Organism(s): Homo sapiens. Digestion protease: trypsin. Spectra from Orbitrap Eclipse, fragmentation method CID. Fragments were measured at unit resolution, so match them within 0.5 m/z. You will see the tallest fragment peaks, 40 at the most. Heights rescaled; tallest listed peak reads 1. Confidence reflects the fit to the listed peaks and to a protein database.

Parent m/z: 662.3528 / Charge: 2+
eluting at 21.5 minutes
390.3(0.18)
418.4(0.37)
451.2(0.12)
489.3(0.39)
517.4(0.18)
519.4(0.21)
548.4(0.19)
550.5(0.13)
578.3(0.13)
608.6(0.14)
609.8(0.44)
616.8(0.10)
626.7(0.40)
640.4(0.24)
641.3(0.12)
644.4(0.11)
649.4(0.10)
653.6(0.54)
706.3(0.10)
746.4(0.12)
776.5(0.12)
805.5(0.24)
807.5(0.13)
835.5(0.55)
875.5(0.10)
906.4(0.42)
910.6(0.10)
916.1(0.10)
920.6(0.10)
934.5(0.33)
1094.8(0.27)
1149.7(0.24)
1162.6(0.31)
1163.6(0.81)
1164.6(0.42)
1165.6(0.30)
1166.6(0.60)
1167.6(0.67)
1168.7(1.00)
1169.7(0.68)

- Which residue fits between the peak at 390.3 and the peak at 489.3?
  The distance between the peaks is 99.0, which fits the residue mass of valine (V), 99.1.

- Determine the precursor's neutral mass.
  Evaluating 2 × (m/z − 1.00728) gives 1322.691 Da.

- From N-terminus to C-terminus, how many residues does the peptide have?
  It has 8 residues.

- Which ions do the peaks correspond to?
  - 390.3: y3
- 489.3: y4
- 746.4: y6
- 906.4: y7
- 418.4: b1
- 578.3: b2
- 706.3: b3
- 835.5: b4
- 934.5: b5
- 1149.7: b7
- 550.5: a2
- 807.5: a4
- 653.6: precursor-H2O^2

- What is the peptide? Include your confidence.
  (+304.21)-LC(+57.02)QEVTNR (very strong, 99%)

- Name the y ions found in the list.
  y3, y4, y6 and y7.

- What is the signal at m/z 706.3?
  That's b3 at m/z 706.3, in other words the first 3 residues (LCQ), charge 1+.